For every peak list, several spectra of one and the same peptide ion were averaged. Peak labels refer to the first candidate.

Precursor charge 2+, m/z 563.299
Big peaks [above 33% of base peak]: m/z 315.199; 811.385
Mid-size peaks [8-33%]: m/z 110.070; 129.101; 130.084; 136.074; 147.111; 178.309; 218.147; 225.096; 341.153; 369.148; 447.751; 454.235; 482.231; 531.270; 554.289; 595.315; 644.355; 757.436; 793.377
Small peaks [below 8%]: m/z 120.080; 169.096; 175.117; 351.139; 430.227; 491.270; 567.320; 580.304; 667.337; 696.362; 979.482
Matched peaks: 147.111 -> y1 | 218.147 -> y2 | 315.199 -> y3 | 430.227 -> y4 | 531.270 -> y5 | 644.355 -> y6 | 757.436 -> y7 | 447.751 -> y8²⁺ | 491.270 -> y9²⁺ | 369.148 -> b4 | 482.231 -> b5 | 595.315 -> b6 | 696.362 -> b7 | 811.385 -> b8 | 979.482 -> b10 | 129.101 -> y1-H2O | 130.084 -> y1-NH3 | 351.139 -> b4-H2O | 793.377 -> b8-H2O | 341.153 -> a4 | 454.235 -> a5 | 567.320 -> a6 | 554.289 -> precursor-H2O²⁺ | 169.096 -> internal-PA | 225.096 -> internal-SH | 110.070 -> imm. H
Best candidate: GSSHLLTDPAK (confidence 0.99)
Formula: C48H80N14O17; Theoretical neutral mass: 1124.5826 Da; Share of listed intensity explained: 90%

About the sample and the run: This one is from Escherichia coli. For these spectra the fragmentation method was HCD.